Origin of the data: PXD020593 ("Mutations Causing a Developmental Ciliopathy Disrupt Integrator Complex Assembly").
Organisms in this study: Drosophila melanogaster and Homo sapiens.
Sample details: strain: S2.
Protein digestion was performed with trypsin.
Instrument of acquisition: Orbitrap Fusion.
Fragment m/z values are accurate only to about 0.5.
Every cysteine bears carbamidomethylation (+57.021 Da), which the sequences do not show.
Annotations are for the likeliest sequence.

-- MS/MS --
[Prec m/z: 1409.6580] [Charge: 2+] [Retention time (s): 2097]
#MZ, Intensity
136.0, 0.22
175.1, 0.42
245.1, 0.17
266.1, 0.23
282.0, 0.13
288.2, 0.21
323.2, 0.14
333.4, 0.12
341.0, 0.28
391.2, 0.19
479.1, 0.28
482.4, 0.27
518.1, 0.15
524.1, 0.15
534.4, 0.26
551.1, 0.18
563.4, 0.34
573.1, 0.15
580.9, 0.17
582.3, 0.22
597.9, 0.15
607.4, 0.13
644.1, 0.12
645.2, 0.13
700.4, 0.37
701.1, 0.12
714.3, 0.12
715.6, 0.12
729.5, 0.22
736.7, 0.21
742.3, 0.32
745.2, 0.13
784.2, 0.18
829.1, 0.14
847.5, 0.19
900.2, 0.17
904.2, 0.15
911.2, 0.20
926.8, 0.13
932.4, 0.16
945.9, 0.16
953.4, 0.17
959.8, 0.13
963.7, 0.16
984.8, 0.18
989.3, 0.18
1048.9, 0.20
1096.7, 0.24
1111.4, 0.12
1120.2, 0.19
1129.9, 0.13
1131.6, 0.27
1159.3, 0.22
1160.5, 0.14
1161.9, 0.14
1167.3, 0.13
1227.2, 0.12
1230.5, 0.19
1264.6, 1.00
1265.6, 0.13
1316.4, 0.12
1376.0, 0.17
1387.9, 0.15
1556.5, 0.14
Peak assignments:
175.1	y1+ +R
288.2	y2+ +L
563.4	y4+ +FQ
700.4	y5+ +H
989.3	y7+ +CE
1159.3	y9+ +GL
1230.5	y10+ +A
1131.6	y19++
1167.3	y20++ +A
1264.6	y22++ +PP
742.3	b8+
714.3	a8+
136.0	Y immonium
1160.5	y9+ M+1
Proposed sequence: GAYPPANAELMCEALAGLCEHFQLR [almost certain]
PTMs: only the fixed ones
Monoisotopic mass: 2817.3037 Da
Precursor mass error: -0.8 ppm
Share of listed intensity explained: 33%
Bond coverage: 11 of 24
Protein's organism: Drosophila melanogaster
Measured neutral mass: 2817.301 Da